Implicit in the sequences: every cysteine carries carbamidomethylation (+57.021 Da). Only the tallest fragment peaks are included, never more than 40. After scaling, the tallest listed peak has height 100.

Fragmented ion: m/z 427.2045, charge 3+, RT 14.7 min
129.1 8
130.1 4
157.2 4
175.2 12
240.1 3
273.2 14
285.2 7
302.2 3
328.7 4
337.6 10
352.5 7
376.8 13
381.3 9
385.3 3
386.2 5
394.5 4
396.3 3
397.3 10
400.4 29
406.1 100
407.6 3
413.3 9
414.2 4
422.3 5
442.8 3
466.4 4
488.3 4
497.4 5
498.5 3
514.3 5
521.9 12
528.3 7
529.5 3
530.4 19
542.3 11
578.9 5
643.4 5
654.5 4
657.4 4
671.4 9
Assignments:
y1	175.2
b4	542.3
b5	671.4
b3	413.3
a1	129.1
b2	285.2
y1-H2O	157.2
b3-NH3	396.3
a3	385.3
Candidates, best first:
- RQQEEMM(ox)RR - 50%
- RQQEEM(ox)MRR - 50%
Protein match: Non-POU domain-containing octamer-binding protein (Nono, Q99K48)
Residues: 359-367
Measured neutral mass: 1278.592 Da

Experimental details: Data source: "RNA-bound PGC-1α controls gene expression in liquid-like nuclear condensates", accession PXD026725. Organism of origin: Mus musculus. The sample was digested using trypsin. The fragment scans are low resolution (about ±0.5 m/z).